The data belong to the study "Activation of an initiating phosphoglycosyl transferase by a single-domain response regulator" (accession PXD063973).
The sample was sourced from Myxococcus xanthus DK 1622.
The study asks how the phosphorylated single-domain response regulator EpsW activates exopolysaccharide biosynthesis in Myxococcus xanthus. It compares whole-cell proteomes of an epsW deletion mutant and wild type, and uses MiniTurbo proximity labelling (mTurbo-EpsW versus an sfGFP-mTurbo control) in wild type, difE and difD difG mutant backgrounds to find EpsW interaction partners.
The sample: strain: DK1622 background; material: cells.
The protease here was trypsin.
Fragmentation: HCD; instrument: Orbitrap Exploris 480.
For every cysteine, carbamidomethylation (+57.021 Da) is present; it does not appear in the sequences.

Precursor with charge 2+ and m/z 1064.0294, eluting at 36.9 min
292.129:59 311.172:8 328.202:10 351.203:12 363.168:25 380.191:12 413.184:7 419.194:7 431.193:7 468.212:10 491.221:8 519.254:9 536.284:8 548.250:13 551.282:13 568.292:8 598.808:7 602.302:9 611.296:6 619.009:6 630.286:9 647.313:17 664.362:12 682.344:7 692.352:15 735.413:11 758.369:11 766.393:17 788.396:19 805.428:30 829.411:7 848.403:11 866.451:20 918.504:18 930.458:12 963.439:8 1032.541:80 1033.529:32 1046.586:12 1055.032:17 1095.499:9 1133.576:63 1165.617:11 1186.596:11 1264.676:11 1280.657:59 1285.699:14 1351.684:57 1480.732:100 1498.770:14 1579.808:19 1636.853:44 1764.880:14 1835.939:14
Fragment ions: {"1480.732": "y14", "1032.541": "y10", "1133.576": "y11", "292.129": "b2", "1280.657": "y12", "1351.684": "y13", "1636.853": "y16", "363.168": "b3", "1579.808": "y15", "647.313": "b6", "1055.032": "precursor-H2O^2", "1764.880": "y17", "1835.939": "y18", "548.250": "b5", "551.282": "y5", "664.362": "y6", "351.203": "y3", "735.413": "y7", "630.286": "b6-NH3", "1095.499": "b10", "491.221": "b4"}
Candidate: YQAQGVEAFTPAEALEAFGK (confidence 90%)
Elemental formula: C97H143N23O31; Precursor mass error: +5.7 ppm; Bonds covered: 13 of 19; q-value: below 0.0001; Source protein: Polyketide synthase (MXAN_4527, Q1D3S8); Location: 4973-4992; Precursor neutral mass: 2126.044 Da